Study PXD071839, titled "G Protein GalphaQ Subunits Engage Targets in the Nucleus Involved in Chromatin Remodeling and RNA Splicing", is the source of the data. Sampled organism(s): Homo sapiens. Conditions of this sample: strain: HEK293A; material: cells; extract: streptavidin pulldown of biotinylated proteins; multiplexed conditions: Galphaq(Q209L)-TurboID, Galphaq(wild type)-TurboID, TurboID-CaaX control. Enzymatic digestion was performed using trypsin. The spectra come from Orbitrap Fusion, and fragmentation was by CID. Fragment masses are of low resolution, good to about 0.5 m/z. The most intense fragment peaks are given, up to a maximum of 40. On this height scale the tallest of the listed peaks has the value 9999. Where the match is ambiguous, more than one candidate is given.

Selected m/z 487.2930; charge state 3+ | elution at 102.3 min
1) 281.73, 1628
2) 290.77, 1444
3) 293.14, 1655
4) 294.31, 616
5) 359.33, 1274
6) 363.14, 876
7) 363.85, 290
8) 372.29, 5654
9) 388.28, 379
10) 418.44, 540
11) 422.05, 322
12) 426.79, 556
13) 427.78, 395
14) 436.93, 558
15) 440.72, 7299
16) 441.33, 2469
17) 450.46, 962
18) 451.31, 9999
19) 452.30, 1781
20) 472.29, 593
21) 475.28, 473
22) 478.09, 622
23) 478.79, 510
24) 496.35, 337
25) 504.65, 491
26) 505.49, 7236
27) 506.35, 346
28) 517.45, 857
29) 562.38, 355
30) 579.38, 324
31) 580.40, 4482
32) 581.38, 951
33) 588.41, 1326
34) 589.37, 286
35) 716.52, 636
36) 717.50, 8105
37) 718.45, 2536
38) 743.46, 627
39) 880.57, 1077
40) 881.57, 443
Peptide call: [TMTpro]-IVAEYEK[TMTpro]
Reliability: 99%
Other candidates: -
Modifications: a TMTpro tag on the N-terminus and a TMTpro tag on K7
Precursor error: -0.5 ppm
Matched intensity: 81%
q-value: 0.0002
Neutral mass: 1458.857 Da
Order not fixed by the main ion series: none
Peak labels: y1 451.31 | y2 580.40 | y2++ 290.77 | y3 743.46 | y3++ 372.29 | y4++ 436.93 | y5++ 472.29 | b1 418.44 | b2 517.45 | b3 588.41 | b4 717.50 | b4++ 359.33 | b5 880.57 | b5++ 440.72 | b6++ 505.49 | y2-H2O 562.38 | b6-H2O++ 496.35 | y1 13C 452.30 | y2 13C 581.38 | b3 13C 589.37 | b4 13C 718.45 | b5 13C 881.57